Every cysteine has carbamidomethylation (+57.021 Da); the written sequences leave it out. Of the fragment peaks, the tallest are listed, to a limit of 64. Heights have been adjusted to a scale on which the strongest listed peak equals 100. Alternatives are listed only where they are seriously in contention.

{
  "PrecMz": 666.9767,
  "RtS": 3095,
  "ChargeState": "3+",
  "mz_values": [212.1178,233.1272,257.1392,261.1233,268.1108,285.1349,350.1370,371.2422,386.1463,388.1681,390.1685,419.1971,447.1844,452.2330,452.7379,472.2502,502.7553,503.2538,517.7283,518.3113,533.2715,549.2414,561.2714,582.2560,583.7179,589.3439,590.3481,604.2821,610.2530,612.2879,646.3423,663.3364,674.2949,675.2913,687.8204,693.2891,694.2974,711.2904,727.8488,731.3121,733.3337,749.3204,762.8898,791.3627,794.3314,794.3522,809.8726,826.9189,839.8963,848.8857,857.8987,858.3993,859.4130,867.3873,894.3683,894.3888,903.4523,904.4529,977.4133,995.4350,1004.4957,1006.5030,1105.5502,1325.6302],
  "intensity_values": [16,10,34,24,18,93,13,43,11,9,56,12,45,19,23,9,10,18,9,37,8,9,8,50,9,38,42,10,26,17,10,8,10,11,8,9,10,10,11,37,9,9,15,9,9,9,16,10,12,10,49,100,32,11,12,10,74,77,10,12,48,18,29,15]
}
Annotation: 371.24 y3 +PVR | 518.31 y4 +F | 589.34 y5 +A | 903.45 y8 +AT(-h2o)C | 452.23 y8 2+ | 1004.50 y9 +T | 502.76 y9 2+ | 1105.55 y10 +T | 1325.63 y12 +GY | 727.85 y13 2+ +E | 857.90 y15 2+ +PY | 285.13 b2 +FH | 674.29 b5 +PYE | 731.31 b6 +G | 894.37 b7 +Y | 995.44 b8 +T | 848.89 y15-H2O 2+ | 977.41 b8-H2O | 257.14 a2 | 233.13 int. PY-CO | 261.12 int. PY | 350.14 int. YEG | 390.17 int. PYE | 610.25 int. PYEGY | 858.40 y15 2+ 13C | 904.45 y8 13C
Likeliest peptide: FHPYEGYTTAT(-h2o)CAFPVR
Posterior probability: 85%
Monoisotopic mass: 1997.9094 Da
Mass error: -0.6 ppm
Matched intensity: 62%
Order not fixed by the main ion series: F1-H2, P3-Y4, A10-C12, P15-R17

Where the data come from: The sample was prepared from Adineta vaga. Conditions of this sample: material: whole animal soluble protein extract. The sample was digested using trypsin. Recorded on timsTOF Pro.